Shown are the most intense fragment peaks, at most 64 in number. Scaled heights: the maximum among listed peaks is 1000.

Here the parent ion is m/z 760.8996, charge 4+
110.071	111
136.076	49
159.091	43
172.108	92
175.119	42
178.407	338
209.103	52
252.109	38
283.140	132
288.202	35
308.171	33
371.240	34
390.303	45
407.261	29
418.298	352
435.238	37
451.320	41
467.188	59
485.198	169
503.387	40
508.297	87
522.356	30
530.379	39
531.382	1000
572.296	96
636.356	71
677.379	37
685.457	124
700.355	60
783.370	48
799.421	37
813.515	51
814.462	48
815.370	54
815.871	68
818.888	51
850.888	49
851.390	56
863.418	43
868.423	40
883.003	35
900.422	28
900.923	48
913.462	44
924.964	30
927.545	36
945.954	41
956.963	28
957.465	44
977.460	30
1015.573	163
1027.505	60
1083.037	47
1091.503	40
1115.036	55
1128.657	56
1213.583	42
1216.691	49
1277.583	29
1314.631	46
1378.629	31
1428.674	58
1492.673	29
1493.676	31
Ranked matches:
  (tmtpro)-LLPGQSDLLVAHNTWNNYQHM(ox)LR (high)
Calculated monoisotopic mass: 3039.5673 Da | Precursor error: +0.6 ppm | Explained intensity: 80% | Cleavages seen: 20 of 22 | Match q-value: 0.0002 | Taxon: Homo sapiens | Order taken from the database: P3-G4, S6-D7
Fragment ions:
110.071 imm H
136.076 imm Y
159.091 imm W
175.119 y1
209.103 internal AH
252.109 internal HN
283.140 internal PGQ
288.202 y2
308.171 internal VAH
371.240 y3-CH4SO
390.303 a1
418.298 b1
435.238 y3
485.198 internal PGQSD
503.387 a2
508.297 y4-CH4SO
531.382 b2
572.296 y4
636.356 y5-CH4SO
685.457 b4
700.355 y5
783.370 y12-CH4SO 2+
799.421 y6-CH4SO
813.515 b5
815.370 y12 2+
815.871 y12 2+ isotope
818.888 y13-CH4SO 2+
850.888 y13 2+
851.390 y13 2+ isotope
863.418 y6
868.423 y14-CH4SO 2+
900.422 y14 2+
900.923 y14 2+ isotope
913.462 y7-CH4SO
924.964 y15-CH4SO 2+
956.963 y15 2+
957.465 y15 2+ isotope
977.460 y7
1015.573 b7
1027.505 y8-CH4SO
1091.503 y8
1128.657 b8
1213.583 y9-CH4SO
1277.583 y9
1314.631 y10-CH4SO
1378.629 y10
1428.674 y11-CH4SO
1492.673 y11
1493.676 y11 isotope

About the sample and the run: The sample under study is from Homo sapiens. Peptides were generated by digestion with trypsin. Measured on Orbitrap Fusion Lumos (HCD).